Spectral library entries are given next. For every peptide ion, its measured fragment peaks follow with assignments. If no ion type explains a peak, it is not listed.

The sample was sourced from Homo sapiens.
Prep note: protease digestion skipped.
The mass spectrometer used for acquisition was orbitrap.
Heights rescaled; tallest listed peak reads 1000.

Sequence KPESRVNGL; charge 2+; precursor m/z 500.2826
84.082=1000(imm. K-NH3)  871.464=284(y8)  70.066=137(imm. P)  86.097=70(imm. L/I)  101.108=62(a1)
645.371=43(y6)  774.411=36(y7)  226.156=31(b2)  72.082=31(imm. V)  132.102=30(y1)
87.056=29(imm. N)
Conf.: 0.98

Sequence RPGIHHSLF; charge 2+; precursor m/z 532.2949
1063.577=1000(precursor)  785.417=531(b7)  86.097=530(imm. L/I)  767.406=365(b7-H2O)  561.327=292(b5)
698.385=212(b6)  110.072=187(imm. H)  880.492=143(b8-H2O)  120.081=86(imm. F)  173.129=66(SL-CO internal)
201.124=64(SL internal)  670.393=40(a6)  254.162=28(b2)
Conf.: 0.95